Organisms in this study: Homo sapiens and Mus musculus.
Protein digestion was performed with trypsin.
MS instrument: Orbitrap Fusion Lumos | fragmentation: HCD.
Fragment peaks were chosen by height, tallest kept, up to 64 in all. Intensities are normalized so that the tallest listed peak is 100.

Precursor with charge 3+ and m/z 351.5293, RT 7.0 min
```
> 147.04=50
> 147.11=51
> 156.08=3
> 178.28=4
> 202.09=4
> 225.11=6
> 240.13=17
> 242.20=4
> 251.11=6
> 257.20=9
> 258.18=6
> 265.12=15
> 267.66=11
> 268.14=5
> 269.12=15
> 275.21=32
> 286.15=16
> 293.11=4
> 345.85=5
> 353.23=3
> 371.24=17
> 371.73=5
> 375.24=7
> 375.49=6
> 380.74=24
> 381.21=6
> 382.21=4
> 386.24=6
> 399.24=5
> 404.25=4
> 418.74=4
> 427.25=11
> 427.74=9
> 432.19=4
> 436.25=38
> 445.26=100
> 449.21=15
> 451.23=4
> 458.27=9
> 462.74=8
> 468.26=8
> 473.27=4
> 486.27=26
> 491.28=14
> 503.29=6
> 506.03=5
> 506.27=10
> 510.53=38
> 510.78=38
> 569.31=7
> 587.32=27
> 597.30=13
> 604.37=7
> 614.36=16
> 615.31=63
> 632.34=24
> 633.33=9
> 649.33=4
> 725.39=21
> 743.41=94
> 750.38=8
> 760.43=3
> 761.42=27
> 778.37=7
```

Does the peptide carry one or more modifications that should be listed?
No, none.

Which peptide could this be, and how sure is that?
* YERISEKK (very strong)

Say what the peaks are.
147.11: y1; 225.11: b3++; 257.20: y2-H2O; 258.18: y2-NH3; 265.12: a2; 275.21: y2; 293.11: b2; 345.85: parent-NH3+++; 371.73: y6-H2O++; 380.74: y6++; 386.24: y3-H2O; 399.24: int. ERI; 404.25: y3; 432.19: b3-NH3; 436.25: y7-H2O++; 445.26: y7++; 449.21: b3; 473.27: y4-H2O; 486.27: int. ERIS; 491.28: y4; 604.37: y5; 649.33: b5; 750.38: a6; 778.37: b6